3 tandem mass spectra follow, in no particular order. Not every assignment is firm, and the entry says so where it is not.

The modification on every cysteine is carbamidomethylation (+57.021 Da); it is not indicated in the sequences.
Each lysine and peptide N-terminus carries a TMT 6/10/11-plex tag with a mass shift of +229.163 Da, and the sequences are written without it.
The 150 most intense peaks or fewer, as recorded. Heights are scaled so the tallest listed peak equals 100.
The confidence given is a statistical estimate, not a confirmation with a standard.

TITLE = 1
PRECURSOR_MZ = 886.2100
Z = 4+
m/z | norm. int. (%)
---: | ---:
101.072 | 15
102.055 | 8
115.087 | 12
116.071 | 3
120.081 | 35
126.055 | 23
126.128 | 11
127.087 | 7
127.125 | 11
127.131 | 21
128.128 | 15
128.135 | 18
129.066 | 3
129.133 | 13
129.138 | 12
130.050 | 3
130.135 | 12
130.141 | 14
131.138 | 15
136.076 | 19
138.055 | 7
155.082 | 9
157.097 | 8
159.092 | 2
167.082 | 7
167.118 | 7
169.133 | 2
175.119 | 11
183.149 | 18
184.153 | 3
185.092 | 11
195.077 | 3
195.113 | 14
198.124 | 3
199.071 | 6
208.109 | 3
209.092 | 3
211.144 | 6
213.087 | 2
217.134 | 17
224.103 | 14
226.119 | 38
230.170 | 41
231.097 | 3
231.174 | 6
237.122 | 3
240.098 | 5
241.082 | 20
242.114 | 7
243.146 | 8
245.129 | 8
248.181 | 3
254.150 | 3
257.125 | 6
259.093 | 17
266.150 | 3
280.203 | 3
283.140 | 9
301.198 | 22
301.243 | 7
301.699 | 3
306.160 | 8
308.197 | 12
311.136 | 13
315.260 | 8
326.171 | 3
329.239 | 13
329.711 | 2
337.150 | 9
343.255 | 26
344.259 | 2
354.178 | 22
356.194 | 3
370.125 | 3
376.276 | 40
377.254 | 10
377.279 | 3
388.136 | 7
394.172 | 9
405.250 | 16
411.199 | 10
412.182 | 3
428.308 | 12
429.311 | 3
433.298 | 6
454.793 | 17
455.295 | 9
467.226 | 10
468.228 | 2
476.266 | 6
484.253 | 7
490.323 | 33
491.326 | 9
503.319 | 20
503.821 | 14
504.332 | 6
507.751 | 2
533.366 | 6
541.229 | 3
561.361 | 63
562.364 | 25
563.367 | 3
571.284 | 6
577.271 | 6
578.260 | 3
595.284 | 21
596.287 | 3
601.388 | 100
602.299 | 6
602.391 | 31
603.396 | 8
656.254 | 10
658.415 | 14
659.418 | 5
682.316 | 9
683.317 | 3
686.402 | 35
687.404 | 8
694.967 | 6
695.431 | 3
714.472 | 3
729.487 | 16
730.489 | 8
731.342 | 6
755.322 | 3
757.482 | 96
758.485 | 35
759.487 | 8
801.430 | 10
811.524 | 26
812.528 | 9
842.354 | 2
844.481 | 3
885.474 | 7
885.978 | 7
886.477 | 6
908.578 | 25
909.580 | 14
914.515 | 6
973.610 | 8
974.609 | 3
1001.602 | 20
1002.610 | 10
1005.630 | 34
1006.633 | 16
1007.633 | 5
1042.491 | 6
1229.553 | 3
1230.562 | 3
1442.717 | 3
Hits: no reliable match

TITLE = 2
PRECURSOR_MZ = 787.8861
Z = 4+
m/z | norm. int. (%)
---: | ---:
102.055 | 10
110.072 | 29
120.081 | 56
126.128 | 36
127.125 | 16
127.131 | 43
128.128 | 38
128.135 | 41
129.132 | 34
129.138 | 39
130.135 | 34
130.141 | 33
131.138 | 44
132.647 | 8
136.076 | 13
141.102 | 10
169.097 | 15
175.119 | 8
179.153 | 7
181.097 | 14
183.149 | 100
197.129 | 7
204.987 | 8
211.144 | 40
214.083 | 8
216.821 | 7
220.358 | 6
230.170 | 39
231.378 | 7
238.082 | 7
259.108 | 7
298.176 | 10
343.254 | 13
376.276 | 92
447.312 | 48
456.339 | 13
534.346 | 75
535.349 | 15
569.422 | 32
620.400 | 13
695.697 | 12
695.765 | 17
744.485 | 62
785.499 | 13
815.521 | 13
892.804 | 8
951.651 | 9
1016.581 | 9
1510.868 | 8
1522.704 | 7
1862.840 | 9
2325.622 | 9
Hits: none found

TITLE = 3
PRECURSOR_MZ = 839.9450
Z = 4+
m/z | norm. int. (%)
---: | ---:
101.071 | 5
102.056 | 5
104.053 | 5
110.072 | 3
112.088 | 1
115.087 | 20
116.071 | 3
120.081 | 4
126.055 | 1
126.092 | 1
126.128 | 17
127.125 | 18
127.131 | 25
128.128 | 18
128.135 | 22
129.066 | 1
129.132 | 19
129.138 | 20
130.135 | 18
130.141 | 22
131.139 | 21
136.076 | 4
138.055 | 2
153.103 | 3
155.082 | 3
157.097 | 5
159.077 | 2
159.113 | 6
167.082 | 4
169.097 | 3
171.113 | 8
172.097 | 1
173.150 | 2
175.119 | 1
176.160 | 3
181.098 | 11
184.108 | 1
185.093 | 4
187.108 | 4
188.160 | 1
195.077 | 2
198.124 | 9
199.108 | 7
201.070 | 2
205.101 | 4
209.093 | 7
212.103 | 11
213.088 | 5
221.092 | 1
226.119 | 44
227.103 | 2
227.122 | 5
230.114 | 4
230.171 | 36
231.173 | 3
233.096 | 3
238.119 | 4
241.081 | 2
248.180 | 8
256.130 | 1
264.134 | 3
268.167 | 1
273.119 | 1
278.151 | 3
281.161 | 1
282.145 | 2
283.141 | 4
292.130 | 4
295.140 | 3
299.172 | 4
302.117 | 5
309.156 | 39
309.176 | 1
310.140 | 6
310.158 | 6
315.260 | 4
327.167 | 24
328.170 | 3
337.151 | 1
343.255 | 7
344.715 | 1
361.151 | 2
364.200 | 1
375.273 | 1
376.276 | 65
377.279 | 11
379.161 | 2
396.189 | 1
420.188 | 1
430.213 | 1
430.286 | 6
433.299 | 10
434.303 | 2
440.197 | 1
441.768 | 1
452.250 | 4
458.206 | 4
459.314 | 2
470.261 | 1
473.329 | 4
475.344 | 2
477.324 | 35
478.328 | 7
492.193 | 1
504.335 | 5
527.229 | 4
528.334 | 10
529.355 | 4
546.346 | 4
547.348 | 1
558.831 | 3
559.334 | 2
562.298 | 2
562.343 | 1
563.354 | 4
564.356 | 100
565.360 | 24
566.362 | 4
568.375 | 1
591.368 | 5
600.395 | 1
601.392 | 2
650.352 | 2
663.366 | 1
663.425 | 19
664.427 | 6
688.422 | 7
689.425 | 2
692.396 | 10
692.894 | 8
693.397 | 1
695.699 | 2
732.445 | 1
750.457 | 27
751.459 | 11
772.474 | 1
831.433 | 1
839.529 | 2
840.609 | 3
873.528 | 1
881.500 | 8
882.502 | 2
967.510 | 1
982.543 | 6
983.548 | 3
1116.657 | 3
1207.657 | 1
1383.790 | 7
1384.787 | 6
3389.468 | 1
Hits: no reliable match

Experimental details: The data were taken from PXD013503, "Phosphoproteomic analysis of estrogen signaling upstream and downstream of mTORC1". This one is from Homo sapiens. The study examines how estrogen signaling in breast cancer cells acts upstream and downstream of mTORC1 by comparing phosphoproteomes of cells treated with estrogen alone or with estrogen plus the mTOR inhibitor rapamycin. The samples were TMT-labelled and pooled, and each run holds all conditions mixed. Measurements were performed with Q Exactive as the instrument.